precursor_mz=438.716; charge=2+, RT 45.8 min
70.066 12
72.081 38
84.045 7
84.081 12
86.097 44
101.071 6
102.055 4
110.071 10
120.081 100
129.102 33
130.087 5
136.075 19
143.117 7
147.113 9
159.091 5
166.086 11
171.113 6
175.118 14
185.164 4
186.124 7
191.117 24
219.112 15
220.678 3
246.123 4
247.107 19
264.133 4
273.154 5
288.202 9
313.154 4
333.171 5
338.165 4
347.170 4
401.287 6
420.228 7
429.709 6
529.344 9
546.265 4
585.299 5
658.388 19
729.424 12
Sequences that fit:
1) QYSGKFF - probable
PTMs: none
Matched intensity: 37%
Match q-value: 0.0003
Neutral mass: 875.417 Da
Order not fixed by the main ion series: Q1-Y2, S3-K5
Ions assigned:
120.081  immonium F
136.075  immonium Y
84.081  immonium K-NH3
166.086  y1
84.045  immonium Q-NH3
420.228  internal SGKF
101.071  a1
429.709  prec-H2O 2+
273.154  internal SGK
585.299  y5
313.154  y2
347.170  b6-H2O 2+
546.265  b5-H2O
264.133  a2
Further peaks fit a co-eluting peptide: FAEQLIR, charge 2, m/z 438.75; its peaks: y1 175.118, b2 219.112, y2 288.202, y3 401.287, y4 529.344, y5 658.388, y6 729.424

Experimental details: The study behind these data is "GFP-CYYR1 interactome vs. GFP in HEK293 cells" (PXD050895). The analysed material came from Homo sapiens. Conditions of this sample: strain: HEK293; material: cell lysate; extract: GFP-Trap affinity pull-down. The proteins were cleaved with trypsin. Tandem mass spectra were obtained on Q Exactive HF-X by means of HCD fragmentation.